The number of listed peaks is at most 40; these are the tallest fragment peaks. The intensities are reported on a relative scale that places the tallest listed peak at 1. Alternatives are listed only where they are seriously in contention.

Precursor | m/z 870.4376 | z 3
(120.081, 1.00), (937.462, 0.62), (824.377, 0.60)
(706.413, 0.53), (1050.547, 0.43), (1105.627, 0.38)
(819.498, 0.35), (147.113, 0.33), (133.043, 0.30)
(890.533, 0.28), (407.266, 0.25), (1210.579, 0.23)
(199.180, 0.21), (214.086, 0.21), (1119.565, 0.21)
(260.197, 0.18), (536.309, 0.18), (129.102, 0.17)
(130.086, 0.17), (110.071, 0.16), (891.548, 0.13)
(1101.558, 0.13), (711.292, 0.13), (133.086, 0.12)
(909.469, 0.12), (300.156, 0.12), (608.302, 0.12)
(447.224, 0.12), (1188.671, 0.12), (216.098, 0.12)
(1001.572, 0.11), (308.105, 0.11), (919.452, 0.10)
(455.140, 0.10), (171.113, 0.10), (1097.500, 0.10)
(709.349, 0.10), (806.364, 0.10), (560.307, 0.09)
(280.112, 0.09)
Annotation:
* 147.11 = y1 +K
* 260.20 = y2 +I
* 407.27 = y3 +F
* 536.31 = y4 +E
* 706.41 = y6 +GL
* 819.50 = y7 +L
* 890.53 = y8 +A
* 1105.63 = y10 +SQ
* 608.30 = b5
* 709.35 = b6 +T
* 824.38 = b7 +D
* 937.46 = b8 +I
* 1050.55 = b9 +L
* 1210.58 = b10 +C[Carbamidomethyl]
* 129.10 = y1-18
* 130.09 = y1-17
* 1001.57 = y9-17
* 806.36 = b7-18
* 919.45 = b8-18
* 199.18 = a2
* 909.47 = a8
* 171.11 = LG internal
* 216.10 = SQ internal
* 280.11 = C[Carbamidomethyl]F-28 internal
* 300.16 = GLE internal
* 308.11 = C[Carbamidomethyl]F internal
* 447.22 = GLEF internal
* 455.14 = C[Carbamidomethyl]FM[Oxidation] internal
* 110.07 = immonium H
* 120.08 = immonium F
* 133.04 = immonium C(cam)
Rank 1: IIDEHTDILC[Carbamidomethyl]FM[Oxidation]SQALGLEFIK
Confidence: high
Modified residues: carbamidomethylation on C10 and oxidation on M12; Molecular formula: C117H185N27O36S2; Mass error: -0.3 ppm; Cleavages seen: 14 of 21; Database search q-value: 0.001

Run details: The study's record names Spodoptera frugiperda and Trichoplusia ni. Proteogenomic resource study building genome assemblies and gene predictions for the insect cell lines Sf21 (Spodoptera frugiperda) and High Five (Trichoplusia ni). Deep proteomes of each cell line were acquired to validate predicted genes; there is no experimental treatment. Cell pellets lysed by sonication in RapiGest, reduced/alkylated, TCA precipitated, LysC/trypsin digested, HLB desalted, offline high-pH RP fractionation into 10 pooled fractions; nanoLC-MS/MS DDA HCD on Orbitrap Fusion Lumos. Sample conditions: strain: Sf21; material: cells; extract: tryptic peptides, high pH reversed-phase prefractionated; method: MaxQuant Andromeda peak list, HCD FTMS. Proteolysis: trypsin. The peak lists were processed by MaxQuant, which moves fragments of known charge to their 1+ m/z.